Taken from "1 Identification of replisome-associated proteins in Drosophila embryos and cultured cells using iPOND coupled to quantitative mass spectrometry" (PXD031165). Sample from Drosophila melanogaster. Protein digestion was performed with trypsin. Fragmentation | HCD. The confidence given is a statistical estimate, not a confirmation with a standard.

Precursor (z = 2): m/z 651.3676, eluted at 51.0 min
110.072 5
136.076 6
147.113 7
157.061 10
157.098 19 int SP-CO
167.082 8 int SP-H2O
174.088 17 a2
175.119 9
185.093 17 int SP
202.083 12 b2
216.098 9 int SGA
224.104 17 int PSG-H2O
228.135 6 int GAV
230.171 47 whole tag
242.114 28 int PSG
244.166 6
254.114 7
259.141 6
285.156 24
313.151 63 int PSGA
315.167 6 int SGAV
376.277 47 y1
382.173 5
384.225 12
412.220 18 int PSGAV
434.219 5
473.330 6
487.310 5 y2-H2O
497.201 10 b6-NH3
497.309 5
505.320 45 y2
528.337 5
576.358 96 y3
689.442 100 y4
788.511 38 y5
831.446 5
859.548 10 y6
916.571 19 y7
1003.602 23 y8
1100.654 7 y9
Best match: NSPSGAVLAEK(tmt)
Estimated probability: 0.99
Formula: C53[13C]4H97N14[15N]O19 | Calculated monoisotopic mass: 1300.7190 Da | Matched intensity: 84% | Backbone bonds with an ion: 9 of 10 | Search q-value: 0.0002 | Measured neutral mass: 1300.721 Da